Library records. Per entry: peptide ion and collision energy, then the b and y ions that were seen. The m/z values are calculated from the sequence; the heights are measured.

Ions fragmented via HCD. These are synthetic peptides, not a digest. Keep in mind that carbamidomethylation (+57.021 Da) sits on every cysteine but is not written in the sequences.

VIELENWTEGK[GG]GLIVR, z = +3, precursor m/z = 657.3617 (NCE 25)
175.119	4	y(1)
213.160	31	b(2)
274.187	4	y(2)
342.202	12	b(3)
387.271	6	y(3)
400.261	1	y(6)(2+)
428.772	4	y(7)(2+)
455.286	2	b(4)
493.293	3	y(8)(2+)
500.355	3	y(4)
543.817	4	y(9)(2+)
557.377	12	y(5)
584.329	1	b(5)
636.857	4	y(10)(2+)
693.878	12	y(11)(2+)
758.399	16	y(12)(2+)
799.515	1	y(6)
814.941	31	y(13)(2+)
856.536	9	y(7)
879.463	100	y(14)(2+)
884.451	1	b(7)
936.005	10	y(15)(2+)
985.579	6	y(8)
1086.627	11	y(9)
1114.542	1	b(9)
1272.706	2	y(10)
1386.749	2	y(11)

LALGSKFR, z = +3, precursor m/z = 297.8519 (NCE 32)
175.119	22	y(1)
185.128	10	b(2)
269.161	9	y(4)(2+)
297.672	11	y(5)(2+)
322.187	21	y(2)
354.214	8	y(6)(2+)
450.282	12	y(3)
537.314	14	y(4)
594.336	100	y(5)
707.420	5	y(6)

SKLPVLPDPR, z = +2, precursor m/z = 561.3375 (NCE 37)
175.119	7	y(1)
216.134	16	b(2)
272.172	100	y(2)
329.218	15	b(3)
484.251	2	y(4)
525.340	1	b(5)
597.336	2	y(5)
638.424	2	b(6)
696.404	2	y(6)
793.457	25	y(7)
906.541	4	y(8)

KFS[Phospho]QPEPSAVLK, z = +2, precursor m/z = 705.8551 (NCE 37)
147.113	100	y(1)
260.197	81	y(2)
276.171	67	b(2)
359.265	17	y(3)
420.745	5	y(8)(2+)
430.302	11	y(4)
491.208	3	b(8)(2+)
571.228	13	b(4)
576.260	3	b(10)(2+)
614.387	97	y(6)
743.430	11	y(7)
797.323	25	b(6)
840.483	78	y(8)
968.541	5	y(9)
981.408	5	b(8)
1052.445	17	b(9)
1135.539	3	y(10)
1151.513	6	b(10)

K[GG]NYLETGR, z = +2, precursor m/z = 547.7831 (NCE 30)
175.119	5	y(1)
232.140	11	y(2)
333.188	31	y(3)
357.188	14	b(2)
462.231	41	y(4)
520.251	14	b(3)
575.315	54	y(5)
633.336	6	b(4)
738.378	100	y(6)
762.378	5	b(5)
852.421	56	y(7)

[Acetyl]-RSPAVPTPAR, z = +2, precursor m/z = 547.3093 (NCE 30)
175.119	100	y(1)
199.119	94	b(1)
246.156	2	y(2)
271.158	2	y(5)(2+)
286.151	66	b(2)
320.692	1	y(6)(2+)
325.685	3	b(6)(2+)
343.209	13	y(3)
376.208	2	b(7)(2+)
404.737	11	y(8)(2+)
444.257	2	y(4)
448.253	6	y(9)(2+)
454.241	6	b(4)
541.309	55	y(5)
553.309	33	b(5)
640.378	7	y(6)
650.362	1	b(6)
751.410	21	b(7)
808.468	35	y(8)
895.500	32	y(9)
919.500	21	b(9)

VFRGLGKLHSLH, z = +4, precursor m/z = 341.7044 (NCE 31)
156.077	100	y(1)
247.130	44	y(4)(2+)
269.161	17	y(2)
303.672	16	y(5)(2+)
321.191	1	y(9)(3+)
356.193	30	y(3)
367.719	2	y(6)(2+)
373.224	5	y(10)(3+)
396.230	5	y(7)(2+)
422.247	92	y(11)(3+)
460.267	1	b(4)
481.283	5	y(9)(2+)
493.252	33	y(4)
548.325	18	b(10)(2+)
606.336	9	y(5)
791.452	1	y(7)

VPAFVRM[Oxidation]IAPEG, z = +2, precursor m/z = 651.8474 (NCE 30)
197.128	10	b(2)
205.082	4	y(2)
268.166	6	b(3)
302.135	100	y(3)
373.172	12	y(4)
409.223	5	b(7)(2+)
415.234	4	b(4)
465.765	8	b(8)(2+)
501.284	13	b(9)(2+)
514.302	1	b(5)
549.810	2	b(10)(2+)
602.313	14	y(11)(2+)
614.331	3	b(11)(2+)
789.392	4	y(7)
817.439	2	b(7)
888.461	5	y(8)
930.523	8	b(8)
1001.560	52	b(9)
1035.529	7	y(9)
1106.566	12	y(10)
1203.619	5	y(11)

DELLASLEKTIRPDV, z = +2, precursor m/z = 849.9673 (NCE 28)
245.077	55	b(2)
330.166	35	y(3)
358.161	100	b(3)
471.245	33	b(4)
486.267	32	y(4)
542.282	21	b(5)
579.330	24	y(10)(2+)
599.351	16	y(5)
614.848	38	y(11)(2+)
629.314	8	b(6)
671.390	50	y(12)(2+)
685.388	47	b(12)(2+)
700.399	45	y(6)
727.932	44	y(13)(2+)
791.428	67	b(14)(2+)
792.454	30	y(14)(2+)
828.494	41	y(7)
871.441	10	b(8)
957.536	43	y(8)
1070.620	32	y(9)
1100.583	6	b(10)
1157.652	61	y(10)
1228.690	50	y(11)
1341.774	8	y(12)
1369.769	10	b(12)

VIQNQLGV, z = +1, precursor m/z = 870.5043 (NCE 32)
175.108	13	y(2)
213.160	38	b(2)
288.192	11	y(3)
341.218	72	b(3)
416.250	8	y(4)
455.261	72	b(4)
583.320	100	b(5)
658.352	7	y(6)
696.404	18	b(6)
753.425	9	b(7)

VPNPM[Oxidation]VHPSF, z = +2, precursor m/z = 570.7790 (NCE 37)
166.086	15	y(1)
197.128	23	b(2)
253.118	26	y(2)
311.171	9	b(3)
350.171	73	y(3)
396.197	3	b(7)(2+)
408.224	1	b(4)
415.697	26	y(7)(2+)
472.718	4	y(8)(2+)
487.230	22	y(4)
488.239	4	b(9)(2+)
521.245	14	y(9)(2+)
555.260	17	b(5)
586.298	10	y(5)
654.328	8	b(6)
733.334	6	y(6)
791.387	11	b(7)
830.387	100	y(7)
944.429	22	y(8)
1041.482	4	y(9)